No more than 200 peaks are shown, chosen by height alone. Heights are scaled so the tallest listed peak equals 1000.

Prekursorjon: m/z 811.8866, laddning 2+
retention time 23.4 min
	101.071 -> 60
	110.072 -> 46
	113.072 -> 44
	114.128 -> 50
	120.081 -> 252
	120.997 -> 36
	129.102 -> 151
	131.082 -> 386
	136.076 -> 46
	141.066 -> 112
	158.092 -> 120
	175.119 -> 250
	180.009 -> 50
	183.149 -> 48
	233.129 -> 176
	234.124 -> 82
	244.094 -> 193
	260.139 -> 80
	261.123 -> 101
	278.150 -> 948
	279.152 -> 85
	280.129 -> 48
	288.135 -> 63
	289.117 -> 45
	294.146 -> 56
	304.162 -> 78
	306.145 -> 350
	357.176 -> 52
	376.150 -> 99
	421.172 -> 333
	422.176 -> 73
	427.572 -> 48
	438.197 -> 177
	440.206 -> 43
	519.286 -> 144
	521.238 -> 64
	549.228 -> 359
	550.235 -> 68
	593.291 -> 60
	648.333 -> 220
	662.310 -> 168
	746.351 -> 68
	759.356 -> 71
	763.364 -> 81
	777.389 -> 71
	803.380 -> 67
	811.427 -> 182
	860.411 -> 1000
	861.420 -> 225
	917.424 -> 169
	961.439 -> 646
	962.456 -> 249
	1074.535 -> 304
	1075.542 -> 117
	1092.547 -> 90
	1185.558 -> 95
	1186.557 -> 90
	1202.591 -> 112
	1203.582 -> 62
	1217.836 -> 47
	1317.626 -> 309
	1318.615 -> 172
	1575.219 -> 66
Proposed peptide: (+57.02)-TFDQLTPDESKER - 75%
Peaks accounted for:
- 101.071: Imm-Q
- 120.081: Imm-F
- 131.082: a1+
- 158.092: y1-NH3+
- 175.119: y1+
- 244.094: DQ internal
- 278.150: a2+
- 279.152: a2+ iso1
- 288.135: b2-H2O+
- 304.162: y2+
- 306.145: b2+
- 357.176: DQL internal
- 421.172: b3+
- 422.176: b3+ iso1
- 519.286: y4+
- 521.238: a4+
- 549.228: b4+
- 550.235: b4+ iso1
- 593.291: y10-NH3++
- 648.333: y5+
- 662.310: b5+
- 763.364: b6+
- 803.380: parent-NH3++
- 860.411: b7+
- 861.420: b7+ iso1
- 961.439: y8+
- 1074.535: y9+
- 1075.542: y9+ iso1
- 1185.558: y10-NH3+
- 1186.557: y10-NH3+ iso1
- 1202.591: y10+
- 1317.626: y11+

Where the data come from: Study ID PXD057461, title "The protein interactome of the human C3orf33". The sample was sourced from Homo sapiens. Sample details: strain: U2OS; material: cells; genotype: stable expression of 3xFlag-tagged C3orf33; treatment: anti-Flag affinity purification; medium: DMEM high glucose with 10% FBS; extract: anti-Flag bead eluate (3xFlag peptide competition). Digest: trypsin. Mass spectrometer: Q Exactive.